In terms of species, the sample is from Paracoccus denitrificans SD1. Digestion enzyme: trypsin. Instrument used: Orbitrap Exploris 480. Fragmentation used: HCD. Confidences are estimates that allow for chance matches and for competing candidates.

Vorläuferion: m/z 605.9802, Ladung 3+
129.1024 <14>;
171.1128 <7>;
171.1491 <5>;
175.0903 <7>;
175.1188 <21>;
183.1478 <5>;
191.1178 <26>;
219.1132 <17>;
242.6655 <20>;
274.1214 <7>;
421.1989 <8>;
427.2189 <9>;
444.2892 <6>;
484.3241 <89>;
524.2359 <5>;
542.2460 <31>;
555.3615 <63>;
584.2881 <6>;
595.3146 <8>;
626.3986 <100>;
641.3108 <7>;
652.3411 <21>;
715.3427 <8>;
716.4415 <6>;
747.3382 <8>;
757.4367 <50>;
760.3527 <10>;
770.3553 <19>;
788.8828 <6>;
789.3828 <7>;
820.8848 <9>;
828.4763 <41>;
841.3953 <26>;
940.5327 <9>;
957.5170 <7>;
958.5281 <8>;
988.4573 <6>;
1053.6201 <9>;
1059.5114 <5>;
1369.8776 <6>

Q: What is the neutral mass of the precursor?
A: With 1.00728 as the proton mass, (m/z − 1.00728) × 3 = 1814.919 Da.

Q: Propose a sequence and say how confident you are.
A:
  FAPTLDDVEAMAAPVLR - 0.99

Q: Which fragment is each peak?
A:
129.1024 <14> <unassigned>;
171.1128 <7> <unassigned>;
171.1491 <5> <unassigned>;
175.0903 <7> <unassigned>;
175.1188 <21> <y1>;
183.1478 <5> <unassigned>;
191.1178 <26> <a2>;
219.1132 <17> <b2>;
242.6655 <20> <y4^2+>;
274.1214 <7> <int AMA>;
421.1989 <8> <unassigned>;
427.2189 <9> <int PTLD>;
444.2892 <6> <unassigned>;
484.3241 <89> <y4>;
524.2359 <5> <unassigned>;
542.2460 <31> <int PTLDD>;
555.3615 <63> <y5>;
584.2881 <6> <unassigned>;
595.3146 <8> <unassigned>;
626.3986 <100> <y6>;
641.3108 <7> <int PTLDDV>;
652.3411 <21> <unassigned>;
715.3427 <8> <unassigned>;
716.4415 <6> <unassigned>;
747.3382 <8> <unassigned>;
757.4367 <50> <y7>;
760.3527 <10> <b7>;
770.3553 <19> <unassigned>;
788.8828 <6> <unassigned>;
789.3828 <7> <unassigned>;
820.8848 <9> <unassigned>;
828.4763 <41> <y8>;
841.3953 <26> <unassigned>;
940.5327 <9> <unassigned>;
957.5170 <7> <y9>;
958.5281 <8> <y9 iso1>;
988.4573 <6> <b9>;
1053.6201 <9> <unassigned>;
1059.5114 <5> <unassigned>;
1369.8776 <6> <unassigned>

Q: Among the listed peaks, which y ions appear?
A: y1, y4, y5, y6, y7, y8 and y9.